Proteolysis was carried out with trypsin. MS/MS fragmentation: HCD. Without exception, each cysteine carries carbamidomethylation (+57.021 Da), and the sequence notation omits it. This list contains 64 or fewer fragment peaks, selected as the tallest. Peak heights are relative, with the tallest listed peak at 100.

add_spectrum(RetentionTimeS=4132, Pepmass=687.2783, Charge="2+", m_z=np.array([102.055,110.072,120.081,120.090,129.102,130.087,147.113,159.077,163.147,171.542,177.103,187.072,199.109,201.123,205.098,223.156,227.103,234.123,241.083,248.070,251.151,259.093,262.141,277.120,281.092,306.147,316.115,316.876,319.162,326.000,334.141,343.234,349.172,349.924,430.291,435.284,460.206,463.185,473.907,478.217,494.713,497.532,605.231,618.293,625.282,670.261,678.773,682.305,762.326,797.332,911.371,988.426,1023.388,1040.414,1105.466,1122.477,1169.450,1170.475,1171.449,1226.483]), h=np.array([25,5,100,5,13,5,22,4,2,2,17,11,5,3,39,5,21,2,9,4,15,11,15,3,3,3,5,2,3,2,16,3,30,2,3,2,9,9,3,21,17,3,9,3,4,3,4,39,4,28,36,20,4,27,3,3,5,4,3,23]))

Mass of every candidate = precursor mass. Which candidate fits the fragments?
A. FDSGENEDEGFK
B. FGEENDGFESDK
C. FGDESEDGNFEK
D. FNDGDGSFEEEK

Selected: B, FGEENDGFESDK.

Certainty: 99%
Peak annotations: 147.11: y1; 262.14: y2; 349.17: y3; 478.22: y4; 625.28: y5; 682.31: y6; 797.33: y7; 911.37: y8; 1040.41: y9; 1169.45: y10; 1226.48: y11; 205.10: b2; 334.14: b3; 463.19: b4; 129.10: y1-H2O; 130.09: y1-NH3; 460.21: y4-H2O; 1023.39: y9-NH3; 605.23: y11-NH3²⁺; 177.10: a2; 306.15: a3; 678.77: p-NH3²⁺; 159.08: internal GE-CO; 187.07: internal GE; 241.08: internal EE-H2O; 259.09: internal EE; 277.12: internal FE; 316.12: internal GEE; 102.06: immonium E; 120.08: immonium F